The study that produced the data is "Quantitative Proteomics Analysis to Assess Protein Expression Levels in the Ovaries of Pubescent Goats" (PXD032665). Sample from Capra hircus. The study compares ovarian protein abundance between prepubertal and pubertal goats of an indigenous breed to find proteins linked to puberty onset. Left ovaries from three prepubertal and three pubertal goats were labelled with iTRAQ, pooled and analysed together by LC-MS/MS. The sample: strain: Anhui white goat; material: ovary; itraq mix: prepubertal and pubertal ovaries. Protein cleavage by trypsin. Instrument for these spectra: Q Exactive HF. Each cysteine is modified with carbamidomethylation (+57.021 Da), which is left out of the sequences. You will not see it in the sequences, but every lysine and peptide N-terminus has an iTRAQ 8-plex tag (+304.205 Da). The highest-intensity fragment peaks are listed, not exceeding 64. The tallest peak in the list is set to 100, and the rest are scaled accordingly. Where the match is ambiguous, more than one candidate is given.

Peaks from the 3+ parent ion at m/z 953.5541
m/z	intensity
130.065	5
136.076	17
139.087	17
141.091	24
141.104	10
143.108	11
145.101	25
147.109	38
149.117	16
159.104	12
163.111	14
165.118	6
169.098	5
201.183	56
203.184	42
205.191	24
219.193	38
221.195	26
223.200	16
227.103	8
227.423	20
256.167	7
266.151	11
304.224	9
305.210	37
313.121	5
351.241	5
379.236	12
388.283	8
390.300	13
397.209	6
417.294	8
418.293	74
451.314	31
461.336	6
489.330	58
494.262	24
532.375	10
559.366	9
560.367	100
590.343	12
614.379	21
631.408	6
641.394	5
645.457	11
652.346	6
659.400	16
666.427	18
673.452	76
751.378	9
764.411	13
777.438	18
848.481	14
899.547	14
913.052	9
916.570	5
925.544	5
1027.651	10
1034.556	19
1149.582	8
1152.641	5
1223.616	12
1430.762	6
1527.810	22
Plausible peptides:
1. LAALPEKPPAIDWAYYK (high, 99%)
Modified residues: only the fixed ones
Elemental formula: C116[13C]21H212N29[15N]3O33
Theoretical neutral mass: 2857.6510 Da
Bond coverage: 13 of 16
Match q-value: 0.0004
Order not shown by the fragments: P5-E6, P9-I11
Assigned peaks: b3 (560.367), b4 (673.452), b1 (418.293), b2 (489.330), intact tag (305.210), y1 (451.314), internal-PPAID (494.262), y10 (1527.810), y2 (614.379), y5 (1034.556), y3 (777.438), b7²⁺ (666.427), Imm-Y (136.076), internal-PEK (659.400), b6 (899.547), y4 (848.481), y10²⁺ (764.411), a1 (390.300), internal-PPA (266.151), a4 (645.457), a3 (532.375), b12²⁺ (913.052), y6 (1149.582), internal-PE (227.103), a2 (461.336), y9 (1430.762), internal-PAID (397.209), internal-PEK-H2O (641.394), internal-PA (169.098)